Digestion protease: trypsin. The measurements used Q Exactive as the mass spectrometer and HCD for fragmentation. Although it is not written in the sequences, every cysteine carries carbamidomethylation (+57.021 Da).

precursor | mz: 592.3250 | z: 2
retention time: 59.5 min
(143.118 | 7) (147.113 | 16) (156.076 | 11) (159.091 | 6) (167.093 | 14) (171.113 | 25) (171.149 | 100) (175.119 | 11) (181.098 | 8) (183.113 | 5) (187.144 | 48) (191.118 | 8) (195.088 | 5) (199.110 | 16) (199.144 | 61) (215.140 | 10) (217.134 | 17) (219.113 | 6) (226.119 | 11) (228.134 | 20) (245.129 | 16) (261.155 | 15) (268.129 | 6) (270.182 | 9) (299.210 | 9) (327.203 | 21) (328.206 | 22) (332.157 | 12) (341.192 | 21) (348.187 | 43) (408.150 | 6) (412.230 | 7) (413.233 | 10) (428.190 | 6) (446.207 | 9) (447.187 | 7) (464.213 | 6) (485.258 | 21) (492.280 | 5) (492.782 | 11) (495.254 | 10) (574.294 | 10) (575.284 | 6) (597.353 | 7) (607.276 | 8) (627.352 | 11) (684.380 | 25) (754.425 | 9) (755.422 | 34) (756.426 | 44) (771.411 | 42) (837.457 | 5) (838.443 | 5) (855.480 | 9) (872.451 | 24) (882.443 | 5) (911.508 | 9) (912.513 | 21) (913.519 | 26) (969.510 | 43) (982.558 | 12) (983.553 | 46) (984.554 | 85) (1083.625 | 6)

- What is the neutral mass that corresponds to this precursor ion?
  Taking the proton mass 1.00728 off the m/z and then multiplying by 2 gives 1182.635 Da.

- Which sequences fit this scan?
  TLPTSGPQNLR, 99%

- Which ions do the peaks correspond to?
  [(187.144, "a2"), (969.510, "y9"), (771.411, "y7"), (684.380, "y6"), (872.451, "y8"), (485.258, "y9++"), (175.119, "y1"), (627.352, "y5"), (413.233, "b4"), (215.140, "b2")]

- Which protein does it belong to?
  Collagen alpha-1(XIV) chain (Col14a1, A6HRH1), residues 824 to 834.

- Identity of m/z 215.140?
  The peak at m/z 215.140 belongs to b2, i.e. the first 2 residues (TL), charge 1+.

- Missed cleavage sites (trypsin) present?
  Missed sites: 0.